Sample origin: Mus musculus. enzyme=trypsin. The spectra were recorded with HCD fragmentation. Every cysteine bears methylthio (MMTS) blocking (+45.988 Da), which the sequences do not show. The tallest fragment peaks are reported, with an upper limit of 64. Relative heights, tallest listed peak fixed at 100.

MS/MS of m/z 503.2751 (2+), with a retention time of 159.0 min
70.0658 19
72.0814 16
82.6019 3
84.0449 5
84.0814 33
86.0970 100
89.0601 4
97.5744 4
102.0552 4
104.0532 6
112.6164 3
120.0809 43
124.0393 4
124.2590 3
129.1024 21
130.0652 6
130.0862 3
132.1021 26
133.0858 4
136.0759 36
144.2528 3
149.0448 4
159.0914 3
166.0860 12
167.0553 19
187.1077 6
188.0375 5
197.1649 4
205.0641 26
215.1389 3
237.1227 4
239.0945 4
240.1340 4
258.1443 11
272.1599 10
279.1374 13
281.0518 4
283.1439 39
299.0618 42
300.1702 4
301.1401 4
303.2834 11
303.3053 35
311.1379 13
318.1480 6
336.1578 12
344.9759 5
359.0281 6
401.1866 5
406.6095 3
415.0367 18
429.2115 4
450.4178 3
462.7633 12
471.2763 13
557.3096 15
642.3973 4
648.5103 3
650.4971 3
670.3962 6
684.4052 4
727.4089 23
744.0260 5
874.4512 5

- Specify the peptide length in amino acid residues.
  The peptide has 8 residues.

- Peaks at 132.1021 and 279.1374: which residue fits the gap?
  Spacing 147.0353 -> methionine (M) with oxidation, residue mass 147.0354.

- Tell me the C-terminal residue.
  Leucine or isoleucine, symbol L/I.

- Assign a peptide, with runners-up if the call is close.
  KEWLLGM(+15.99)L
How sure: 99%

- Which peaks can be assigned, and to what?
  84.0449 imm(E-H2O), 84.0814 imm(K-NH3), 86.0970 imm(L/I), 102.0552 imm(E), 104.0532 imm(M), 132.1021 y1, 159.0914 imm(W), 215.1389 y2-CH4SO, 240.1340 b2-H2O, 258.1443 b2, 272.1599 y3-CH4SO, 279.1374 y2, 318.1480 y3-H2O, 336.1578 y3, 429.2115 b7-NH3^2, 471.2763 p-CH4SO^2, 557.3096 b4, 642.3973 a5, 670.3962 b5, 684.4052 y6-CH4SO, 727.4089 b6, 874.4512 b7

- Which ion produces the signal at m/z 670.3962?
  The ion observed at m/z 670.3962 is b5. It represents the first 5 residues (KEWLL), charge 1+.

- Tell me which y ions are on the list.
  y1, y2 and y3.

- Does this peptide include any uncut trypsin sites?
  1, C-terminal to K1.

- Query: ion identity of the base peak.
  Peak at m/z 86.0970, assigned imm(L/I): the immonium ion of leucine or isoleucine.